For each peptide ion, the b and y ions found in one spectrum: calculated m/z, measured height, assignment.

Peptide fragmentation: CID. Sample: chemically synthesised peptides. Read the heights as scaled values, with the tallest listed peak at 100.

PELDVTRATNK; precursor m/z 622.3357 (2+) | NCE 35
227.10 (35) = b2+
261.16 (10) = y2+
295.17 (1) = y5++
340.19 (20) = b3+
345.70 (2) = y6++
362.20 (6) = y3+
395.23 (9) = y7++
406.22 (1) = b7++
433.24 (8) = y4+
441.74 (5) = b8++
452.75 (3) = y8++
455.21 (40) = b4+
492.26 (6) = b9++
509.29 (100) = y9++
549.28 (14) = b10++
554.28 (8) = b5+
573.81 (22) = y10++
589.34 (34) = y5+
655.33 (3) = b6+
690.39 (36) = y6+
789.46 (45) = y7+
811.43 (24) = b7+
882.47 (11) = b8+
904.48 (38) = y8+
983.52 (24) = b9+
1017.57 (47) = y9+
1097.56 (23) = b10+
1146.61 (5) = y10+

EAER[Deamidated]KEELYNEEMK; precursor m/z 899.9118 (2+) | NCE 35
278.15 (6) = y2+
330.13 (12) = b3+
437.20 (2) = b7++
493.74 (3) = b8++
536.24 (6) = y4+
615.31 (3) = b5+
650.28 (14) = y5+
656.81 (47) = y10++
735.35 (22) = y11++
744.35 (6) = b6+
761.34 (4) = b12++
799.87 (9) = y12++
813.34 (20) = y6+
826.86 (2) = b13++
873.39 (11) = b7+
926.43 (30) = y7+
986.48 (3) = b8+
1055.47 (16) = y8+
1184.51 (19) = y9+
1263.59 (3) = b10+
1312.61 (100) = y10+
1392.63 (7) = b11+
1521.67 (3) = b12+
1652.71 (3) = b13+

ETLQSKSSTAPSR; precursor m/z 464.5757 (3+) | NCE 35
175.12 (5) = y1+
180.11 (7) = y3++
215.62 (9) = y4++
231.10 (2) = b2+
262.15 (3) = y2+
266.15 (7) = y5++
309.66 (4) = y6++
344.18 (7) = b3+
353.18 (3) = y7++
359.20 (100) = y3+
387.70 (11) = b7++
417.23 (8) = y8++
430.24 (26) = y4+
431.22 (11) = b8++
472.24 (5) = b4+
481.74 (5) = b9++
517.26 (12) = b10++
524.77 (22) = y10++
531.29 (19) = y5+
559.27 (2) = b5+
565.79 (3) = b11++
581.31 (20) = y11++
609.30 (2) = b12++
618.32 (7) = y6+
631.84 (3) = y12++
687.37 (3) = b6+
705.35 (13) = y7+

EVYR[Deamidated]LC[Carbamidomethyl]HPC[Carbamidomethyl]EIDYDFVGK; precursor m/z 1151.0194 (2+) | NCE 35
450.27 (19) = y4+
565.30 (6) = y5+
728.36 (51) = y6+
729.83 (2) = b11++
740.33 (3) = y12++
787.34 (1) = b12++
820.35 (5) = y13++
822.38 (2) = b6+
843.39 (17) = y7+
876.89 (33) = y14++
926.39 (5) = b14++
955.43 (4) = y15++
956.47 (11) = y8+
959.44 (20) = b7+
999.92 (1) = b15++
1036.96 (9) = y16++
1056.49 (6) = b8+
1077.97 (3) = b17++
1085.52 (6) = y9+
1086.50 (4) = y17++
1216.52 (2) = b9+
1245.55 (3) = y10+
1342.60 (100) = y11+
1345.57 (4) = b10+
1458.65 (6) = b11+
1479.66 (33) = y12+
1573.68 (30) = b12+
1639.69 (24) = y13+
1736.74 (2) = b13+
1752.77 (52) = y14+
1851.77 (12) = b14+
1998.84 (4) = b15+

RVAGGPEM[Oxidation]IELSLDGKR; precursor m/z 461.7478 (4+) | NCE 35
175.12 (2) = y1+
180.62 (2) = y3++
221.13 (3) = b5++
256.18 (4) = b2+
269.66 (9) = b6++
294.68 (4) = y5++
327.21 (8) = b3+
334.18 (32) = b7++
338.19 (7) = y6++
344.20 (7) = y9+++
360.24 (6) = y3+
384.24 (15) = b4+
393.21 (22) = y10+++
394.73 (17) = y7++
407.70 (47) = b8++
436.23 (2) = y11+++
441.26 (100) = b5+
468.58 (14) = y12+++
475.26 (6) = y4+
487.59 (11) = y13+++
506.59 (3) = y14+++
515.80 (71) = y9++
528.76 (7) = b10++
530.27 (2) = y15+++
538.31 (1) = b6+
557.29 (3) = b16+++
563.29 (5) = y16+++
585.30 (4) = b11++
588.35 (3) = y5+
589.32 (66) = y10++
628.82 (1) = b12++
653.84 (12) = y11++
667.35 (7) = b7+
675.38 (6) = y6+
685.36 (1) = b13++
702.36 (7) = y12++
759.39 (1) = y14++
788.46 (1) = y7+
814.39 (7) = b8+